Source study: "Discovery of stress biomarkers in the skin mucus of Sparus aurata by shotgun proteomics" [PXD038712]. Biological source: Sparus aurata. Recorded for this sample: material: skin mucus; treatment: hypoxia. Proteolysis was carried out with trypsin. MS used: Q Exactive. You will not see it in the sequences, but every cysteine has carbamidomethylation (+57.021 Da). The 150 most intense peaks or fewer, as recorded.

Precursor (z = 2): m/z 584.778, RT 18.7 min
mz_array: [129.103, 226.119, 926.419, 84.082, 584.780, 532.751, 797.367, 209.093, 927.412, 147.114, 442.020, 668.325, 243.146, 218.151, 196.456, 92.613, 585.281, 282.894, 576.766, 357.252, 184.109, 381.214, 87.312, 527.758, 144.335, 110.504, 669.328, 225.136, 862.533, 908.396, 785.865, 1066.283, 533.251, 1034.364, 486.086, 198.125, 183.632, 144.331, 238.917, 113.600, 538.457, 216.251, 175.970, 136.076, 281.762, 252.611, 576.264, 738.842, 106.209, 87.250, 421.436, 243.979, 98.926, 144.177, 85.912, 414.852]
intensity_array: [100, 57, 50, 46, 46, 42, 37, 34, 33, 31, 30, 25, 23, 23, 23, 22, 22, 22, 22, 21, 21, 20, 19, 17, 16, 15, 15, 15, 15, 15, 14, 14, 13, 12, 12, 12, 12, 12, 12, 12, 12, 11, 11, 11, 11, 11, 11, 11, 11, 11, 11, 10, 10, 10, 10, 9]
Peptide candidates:
- NKEEASEYAK, probability 0.99
Calculated monoisotopic mass: 1167.5408 Da
Share of listed intensity explained: 48%
Cleavages seen: 7 of 9
Organism: Sparus aurata
Observed mass: 1167.541 Da
Fragment assignments: 84.082 imm. K-NH3, 129.103 y1-H2O, 136.076 imm. Y, 147.114 y1, 218.151 y2, 225.136 b2-H2O, 226.119 b2-NH3, 243.146 b2, 381.214 y3, 527.758 y9^2, 576.264 prec-NH3^2, 584.780 prec^2, 585.281 prec^2+i, 668.325 y6, 669.328 y6+i, 797.367 y7, 908.396 y8-H2O, 926.419 y8